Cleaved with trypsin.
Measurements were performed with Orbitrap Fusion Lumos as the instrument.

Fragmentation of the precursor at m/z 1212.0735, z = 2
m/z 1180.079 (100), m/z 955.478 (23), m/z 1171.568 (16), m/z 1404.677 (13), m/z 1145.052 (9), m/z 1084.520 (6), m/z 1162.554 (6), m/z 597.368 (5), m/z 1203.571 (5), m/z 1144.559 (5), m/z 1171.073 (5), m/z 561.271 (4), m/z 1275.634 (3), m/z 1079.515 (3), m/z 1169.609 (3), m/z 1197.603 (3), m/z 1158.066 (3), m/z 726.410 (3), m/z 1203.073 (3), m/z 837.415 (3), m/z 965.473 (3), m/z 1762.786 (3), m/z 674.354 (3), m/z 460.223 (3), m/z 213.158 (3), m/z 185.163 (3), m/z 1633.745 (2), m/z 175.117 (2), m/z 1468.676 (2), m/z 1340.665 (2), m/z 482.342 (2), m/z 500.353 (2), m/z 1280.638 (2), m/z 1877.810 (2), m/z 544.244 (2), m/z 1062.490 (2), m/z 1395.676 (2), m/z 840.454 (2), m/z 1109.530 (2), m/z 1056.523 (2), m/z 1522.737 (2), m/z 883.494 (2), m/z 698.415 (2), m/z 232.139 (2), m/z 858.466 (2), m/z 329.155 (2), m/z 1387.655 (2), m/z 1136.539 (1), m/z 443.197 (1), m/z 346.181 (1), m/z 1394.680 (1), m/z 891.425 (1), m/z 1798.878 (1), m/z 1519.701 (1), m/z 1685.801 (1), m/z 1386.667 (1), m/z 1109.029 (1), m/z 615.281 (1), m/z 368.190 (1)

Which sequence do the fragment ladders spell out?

Precursor m/z 1212.0735, charge 2+, neutral mass 2422.132 Da.

y series | from C-terminus | start H2O + H+ (19.018):
y1 175.117: +156.099 = R
y2 232.139: +57.022 = G
y3 346.181: +114.042 = N
y4 460.223: +114.042 = N
y5 561.271: +101.048 = T
y6 674.354: +113.083 = L/I
y7 837.415: +163.061 = Y
y8 965.473: +128.058 = Q
y9 1079.515: +114.042 = N
y(n) 1468.676: +389.161 = residues left unassigned
Step from the final y ion to the whole peptide (MH+): 954.46 = residues left unassigned

Start at 1.007 (a proton) and follow the b series from the N-terminus:
b2 213.158: +212.151 = possibly L/I + V
b4 482.342: +269.184 = possibly L/I + R
b5 597.368: +115.026 = D
b6 726.410: +129.042 = E
b7 840.454: +114.044 = N
b8 955.478: +115.024 = D
b9 1084.520: +129.042 = E
b10 1197.603: +113.083 = L/I

Given the precursor mass, the b ion at 1197.603 and the y ion at 1079.515 break bonds that are 147.03 apart: M(+15.99)

Combined: [gap 212.151][gap 269.184]DENDELM(+15.99)NQYLTNNGR. These steps give only the mass of each gap. Leu and Ile weigh the same, so both are written L.

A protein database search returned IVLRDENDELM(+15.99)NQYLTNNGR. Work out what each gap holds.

The gap of 212.151 is IV, calculated 212.152.
The gap of 269.184 is LR, calculated 269.185.
Whole peptide: calculated 2422.155 Da, measured 2422.132.

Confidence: 99%
Marked peaks: 175.117 (y1); 185.163 (a2); 213.158 (b2); 232.139 (y2); 329.155 (y3-17); 346.181 (y3); 443.197 (y4-17); 460.223 (y4); 482.342 (b4); 544.244 (y5-17); 561.271 (y5); 597.368 (b5); 674.354 (y6); 698.415 (a6); 726.410 (b6); 837.415 (y7); 840.454 (b7); 955.478 (b8); 965.473 (y8); 1056.523 (a9); 1062.490 (y9-17); 1079.515 (y9); 1084.520 (b9); 1162.554 (y10-64); 1169.609 (a10); 1180.079 (precursor-64^2+); 1197.603 (b10); 1203.073 (precursor-18^2+); 1203.571 (precursor-17^2+); 1275.634 (y11-64); 1280.638 (b11-64); 1394.680 (b12-64); 1395.676 (b12-64 13C); 1404.677 (y12-64); 1468.676 (y12); 1519.701 (y13-64); 1522.737 (b13-64); 1633.745 (y14-64); 1685.801 (b14-64); 1762.786 (y15-64); 1798.878 (b15-64); 1877.810 (y16-64)